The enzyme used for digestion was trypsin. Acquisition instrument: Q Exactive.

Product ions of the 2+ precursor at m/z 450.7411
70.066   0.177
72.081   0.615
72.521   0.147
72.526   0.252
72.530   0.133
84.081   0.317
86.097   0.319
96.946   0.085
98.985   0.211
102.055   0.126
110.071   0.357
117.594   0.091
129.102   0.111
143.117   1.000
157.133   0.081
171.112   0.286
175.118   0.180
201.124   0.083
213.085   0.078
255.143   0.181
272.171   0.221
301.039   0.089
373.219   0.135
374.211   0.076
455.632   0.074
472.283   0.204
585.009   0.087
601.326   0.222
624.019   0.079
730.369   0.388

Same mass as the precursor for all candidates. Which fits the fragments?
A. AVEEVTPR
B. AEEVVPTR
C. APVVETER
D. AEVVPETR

A
How many b and y ions does each candidate match? 7 for A, 3 for B, 1 for C and 2 for D.

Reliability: 99%
Assignments: y1 (175.118), y2 (272.171), y3 (373.219), y4 (472.283), y5 (601.326), y6 (730.369), b2 (171.112), y2-NH3 (255.143), a2 (143.117), int VT (201.124), imm. P (70.066), imm. V (72.081), imm. E (102.055)